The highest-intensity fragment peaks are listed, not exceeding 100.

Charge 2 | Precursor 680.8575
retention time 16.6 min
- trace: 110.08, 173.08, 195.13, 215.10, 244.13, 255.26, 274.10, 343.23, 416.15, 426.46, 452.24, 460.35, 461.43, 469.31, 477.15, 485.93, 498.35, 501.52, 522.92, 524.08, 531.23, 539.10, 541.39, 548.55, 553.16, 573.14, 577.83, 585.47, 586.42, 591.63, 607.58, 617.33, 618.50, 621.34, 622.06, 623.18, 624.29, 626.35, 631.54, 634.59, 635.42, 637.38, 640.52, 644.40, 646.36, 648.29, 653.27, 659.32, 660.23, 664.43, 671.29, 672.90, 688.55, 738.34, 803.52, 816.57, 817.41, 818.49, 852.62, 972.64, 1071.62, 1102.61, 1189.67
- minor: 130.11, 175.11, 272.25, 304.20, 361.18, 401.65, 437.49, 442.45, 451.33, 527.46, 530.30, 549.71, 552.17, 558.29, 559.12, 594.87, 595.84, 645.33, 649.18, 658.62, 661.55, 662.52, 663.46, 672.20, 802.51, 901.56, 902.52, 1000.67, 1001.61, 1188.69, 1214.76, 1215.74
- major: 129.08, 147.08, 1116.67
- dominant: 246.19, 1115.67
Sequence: TATREENVVDVK
Estimated confidence: 0.99
Theoretical neutral mass: 1359.6994 Da | Intensity explained: 43% | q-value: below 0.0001 | Taxon: Toxoplasma gondii | Neutral mass: 1359.700 Da
Interpreted peaks: 129.08 is y1-H2O, 147.08 is y1, 173.08 is b2, 246.19 is y2 or a3, 274.10 is b3, 343.23 is y3-H2O, 361.18 is y3, 460.35 is y4, 594.87 is y10++, 671.29 is b6-NH3, 672.20 is p-H2O++, 688.55 is b6, 802.51 is y7 or b7, 901.56 is b8, 902.52 is b8 13C, 1000.67 is b9, 1001.61 is b9 13C, 1115.67 is b10, 1116.67 is b10 13C, 1188.69 is y10, 1189.67 is y10 13C, 1214.76 is b11, 1215.74 is b11 13C

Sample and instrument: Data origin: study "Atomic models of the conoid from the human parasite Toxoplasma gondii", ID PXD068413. Taxon: Toxoplasma gondii. Digestion protease: trypsin. Which instrument? Orbitrap Eclipse. Fragment tolerance: 0.5 m/z.